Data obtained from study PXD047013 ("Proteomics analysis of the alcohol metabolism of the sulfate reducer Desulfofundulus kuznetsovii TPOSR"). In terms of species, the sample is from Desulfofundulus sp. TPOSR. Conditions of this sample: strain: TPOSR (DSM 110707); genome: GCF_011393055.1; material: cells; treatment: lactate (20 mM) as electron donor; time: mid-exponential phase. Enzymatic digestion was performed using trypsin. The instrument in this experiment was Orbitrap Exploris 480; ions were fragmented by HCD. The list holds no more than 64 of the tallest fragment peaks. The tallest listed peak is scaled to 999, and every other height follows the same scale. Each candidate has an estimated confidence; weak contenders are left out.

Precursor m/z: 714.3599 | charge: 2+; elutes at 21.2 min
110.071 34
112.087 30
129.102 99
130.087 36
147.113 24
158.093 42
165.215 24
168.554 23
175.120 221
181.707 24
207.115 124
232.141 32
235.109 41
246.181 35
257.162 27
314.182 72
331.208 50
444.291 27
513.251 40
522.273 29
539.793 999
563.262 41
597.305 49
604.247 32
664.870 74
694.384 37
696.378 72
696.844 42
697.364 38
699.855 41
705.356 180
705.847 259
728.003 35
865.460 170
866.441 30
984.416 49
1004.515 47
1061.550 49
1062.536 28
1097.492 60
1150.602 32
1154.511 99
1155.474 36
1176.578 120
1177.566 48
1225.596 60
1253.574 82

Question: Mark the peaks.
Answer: y1 +R = 175.120 | y3 +GV = 331.208 | y4 +L = 444.291 | y6 +YS = 694.384 | y8 +GN = 865.460 | y10^2 +GR = 539.793 | y11^2 +D = 597.305 | b2 +SF = 235.109 | b5 +DGR = 563.262 | b9 = 984.416 | b10 +L = 1097.492 | b11 +G = 1154.511 | b12 +V = 1253.574 | y1-17 = 158.093 | y2-17 = 257.162 | y3-17 = 314.182 | y9-17 = 1004.515 | y10-17 = 1061.550 | y11-17 = 1176.578 | a2 = 207.115 | a12 = 1225.596 | precursor-18^2 = 705.356 | precursor-17^2 = 705.847 | imm(R-17) = 112.087

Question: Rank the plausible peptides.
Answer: SFDGRGNYSLGVR 99%

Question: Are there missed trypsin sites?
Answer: 1 found, after R5.